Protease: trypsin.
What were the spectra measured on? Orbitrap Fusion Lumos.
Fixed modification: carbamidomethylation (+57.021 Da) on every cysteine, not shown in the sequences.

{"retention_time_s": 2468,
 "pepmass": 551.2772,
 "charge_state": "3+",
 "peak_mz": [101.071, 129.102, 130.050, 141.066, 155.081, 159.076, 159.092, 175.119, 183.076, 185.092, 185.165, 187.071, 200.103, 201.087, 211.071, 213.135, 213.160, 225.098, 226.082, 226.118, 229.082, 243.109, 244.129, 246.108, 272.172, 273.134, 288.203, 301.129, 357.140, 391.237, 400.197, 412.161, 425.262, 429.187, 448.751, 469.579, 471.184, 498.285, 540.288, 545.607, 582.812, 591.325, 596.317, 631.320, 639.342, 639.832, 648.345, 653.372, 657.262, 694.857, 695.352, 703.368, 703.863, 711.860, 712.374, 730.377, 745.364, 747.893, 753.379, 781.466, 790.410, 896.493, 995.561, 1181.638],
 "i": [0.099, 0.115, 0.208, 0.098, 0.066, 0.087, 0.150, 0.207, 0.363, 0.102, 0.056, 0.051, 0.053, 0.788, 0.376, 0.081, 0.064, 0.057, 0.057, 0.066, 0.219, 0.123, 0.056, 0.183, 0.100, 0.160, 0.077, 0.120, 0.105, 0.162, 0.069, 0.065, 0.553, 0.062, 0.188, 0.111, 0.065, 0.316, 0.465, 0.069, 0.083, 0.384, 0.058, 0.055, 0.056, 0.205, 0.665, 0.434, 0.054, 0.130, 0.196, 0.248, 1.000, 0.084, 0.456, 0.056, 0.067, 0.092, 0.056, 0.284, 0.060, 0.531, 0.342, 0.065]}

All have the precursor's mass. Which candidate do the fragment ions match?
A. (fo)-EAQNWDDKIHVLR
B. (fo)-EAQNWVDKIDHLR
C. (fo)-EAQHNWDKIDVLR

B, which is (fo)-EAQNWVDKIDHLR.

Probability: 85%
Annotation:
101.071,Imm-Q
130.050,a1
159.092,Imm-W
175.119,y1
200.103,int AQ
201.087,a2
211.071,b2-H2O
213.135,y3²⁺
229.082,b2
243.109,int QN
244.129,int DK
273.134,int NW-CO
288.203,y2
301.129,int NW
357.140,b3
391.237,y6²⁺
400.197,int NWV
425.262,y3
429.187,int QNW
448.751,y7²⁺
471.184,b4
498.285,y8²⁺
540.288,y4
545.607,parent-NH3³⁺
582.812,y9-NH3²⁺
591.325,y9²⁺
639.342,y10-H2O²⁺
639.832,y10-NH3²⁺
648.345,y10²⁺
653.372,y5
657.262,b5
703.368,y11-H2O²⁺
703.863,y11-NH3²⁺
712.374,y11²⁺
747.893,y12²⁺
781.466,y6
896.493,y7
995.561,y8
1181.638,y9